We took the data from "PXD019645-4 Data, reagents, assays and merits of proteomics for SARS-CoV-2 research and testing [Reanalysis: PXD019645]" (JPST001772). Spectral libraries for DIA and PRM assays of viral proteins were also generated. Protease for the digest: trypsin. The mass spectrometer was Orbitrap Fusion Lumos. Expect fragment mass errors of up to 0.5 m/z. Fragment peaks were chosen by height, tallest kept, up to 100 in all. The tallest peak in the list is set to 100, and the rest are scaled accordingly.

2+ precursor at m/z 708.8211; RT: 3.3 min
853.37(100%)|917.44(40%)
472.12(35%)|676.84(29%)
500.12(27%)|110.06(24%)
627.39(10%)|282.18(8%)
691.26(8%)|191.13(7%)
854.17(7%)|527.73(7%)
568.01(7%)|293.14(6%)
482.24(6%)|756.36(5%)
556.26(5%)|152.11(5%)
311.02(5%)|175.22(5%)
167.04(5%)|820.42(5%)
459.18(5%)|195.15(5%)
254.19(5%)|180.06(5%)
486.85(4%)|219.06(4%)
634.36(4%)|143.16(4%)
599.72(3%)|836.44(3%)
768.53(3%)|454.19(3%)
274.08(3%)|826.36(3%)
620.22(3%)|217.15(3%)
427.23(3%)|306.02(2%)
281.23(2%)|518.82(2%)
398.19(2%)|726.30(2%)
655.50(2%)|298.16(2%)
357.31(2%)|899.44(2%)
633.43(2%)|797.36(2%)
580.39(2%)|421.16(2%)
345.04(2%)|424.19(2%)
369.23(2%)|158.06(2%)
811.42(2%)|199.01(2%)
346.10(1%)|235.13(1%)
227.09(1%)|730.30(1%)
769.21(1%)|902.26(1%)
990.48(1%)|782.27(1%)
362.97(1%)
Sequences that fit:
#1 SMSGHPEAAQM(ox)VR [0.99]
Mods: oxidation on M11
Elemental formula: C56H93N19O20S2
Mass error: -0.7 ppm
Share of listed intensity explained: 41%
Precursor neutral mass: 1415.628 Da
Peak assignments: 110.06 (immonium H); 175.22 (y1); 191.13 (a2); 219.06 (b2); 274.08 (y2); 306.02 (b3); 459.18 (y8++); 472.12 (a5); 482.24 (b5-H2O); 500.12 (b5); 527.73 (y9++); 556.26 (y10++); 620.22 (y5); 691.26 (y6); 726.30 (b7); 797.36 (b8); 820.42 (y7); 899.44 (y8-H2O); 917.44 (y8)